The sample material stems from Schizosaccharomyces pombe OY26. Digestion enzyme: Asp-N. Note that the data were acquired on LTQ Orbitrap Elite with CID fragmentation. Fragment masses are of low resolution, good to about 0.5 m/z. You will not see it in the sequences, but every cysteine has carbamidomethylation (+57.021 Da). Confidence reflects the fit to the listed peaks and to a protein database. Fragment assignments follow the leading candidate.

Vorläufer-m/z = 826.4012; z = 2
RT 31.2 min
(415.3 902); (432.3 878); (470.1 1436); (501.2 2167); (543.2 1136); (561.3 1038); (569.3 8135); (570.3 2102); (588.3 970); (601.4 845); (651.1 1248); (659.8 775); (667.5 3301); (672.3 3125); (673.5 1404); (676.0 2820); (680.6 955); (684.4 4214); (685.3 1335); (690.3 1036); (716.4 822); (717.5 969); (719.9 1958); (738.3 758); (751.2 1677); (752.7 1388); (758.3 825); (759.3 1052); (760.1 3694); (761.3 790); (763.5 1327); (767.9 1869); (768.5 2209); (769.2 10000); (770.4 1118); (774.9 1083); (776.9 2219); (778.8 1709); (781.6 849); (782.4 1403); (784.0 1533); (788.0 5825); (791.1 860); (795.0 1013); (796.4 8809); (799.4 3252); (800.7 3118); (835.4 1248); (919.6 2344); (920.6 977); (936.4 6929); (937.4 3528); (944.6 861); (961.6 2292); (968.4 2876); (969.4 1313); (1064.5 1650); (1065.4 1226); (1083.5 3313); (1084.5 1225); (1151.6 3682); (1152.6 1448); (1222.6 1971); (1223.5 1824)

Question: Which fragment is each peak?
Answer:
769.2: y13²⁺
569.3: y5
936.4: y8
684.4: y6
1151.6: y10
937.4: y8 isotope
1083.5: b9
799.4: y7
968.4: b8
676.0: y12²⁺
501.2: b4
1222.6: y11
1064.5: y9
1152.6: y10 isotope
685.3: y6 isotope
969.4: b8 isotope
835.4: b7-H2O
1084.5: b9 isotope
588.3: b5
716.4: b6

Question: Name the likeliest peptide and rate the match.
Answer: DWKASKHDDGTHRV
Estimated confidence: 0.99